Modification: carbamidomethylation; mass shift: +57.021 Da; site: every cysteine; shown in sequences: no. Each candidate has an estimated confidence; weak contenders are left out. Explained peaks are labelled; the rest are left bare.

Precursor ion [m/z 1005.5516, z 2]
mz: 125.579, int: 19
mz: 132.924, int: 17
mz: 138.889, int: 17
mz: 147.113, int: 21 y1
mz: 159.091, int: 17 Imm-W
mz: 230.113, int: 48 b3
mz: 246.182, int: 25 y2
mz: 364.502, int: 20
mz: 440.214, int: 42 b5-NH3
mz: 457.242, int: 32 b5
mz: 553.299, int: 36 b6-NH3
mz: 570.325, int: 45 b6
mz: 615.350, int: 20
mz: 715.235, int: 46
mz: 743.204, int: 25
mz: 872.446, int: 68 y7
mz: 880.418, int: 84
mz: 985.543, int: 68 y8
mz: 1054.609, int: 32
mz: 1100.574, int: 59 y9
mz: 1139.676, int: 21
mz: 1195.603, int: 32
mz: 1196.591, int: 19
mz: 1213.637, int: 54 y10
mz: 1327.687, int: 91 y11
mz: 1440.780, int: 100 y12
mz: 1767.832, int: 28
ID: TGALNILNLDLPVEDWVK - 99%
Calculated monoisotopic mass: 2009.0833 Da
Mass error: +2.6 ppm
Matched intensity: 65%
Precursor neutral mass: 2009.089 Da

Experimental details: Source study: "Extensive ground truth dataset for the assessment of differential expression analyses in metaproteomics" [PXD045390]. Proteins were digested with trypsin. Mass spectrometer Orbitrap Exploris 480, fragmentation HCD.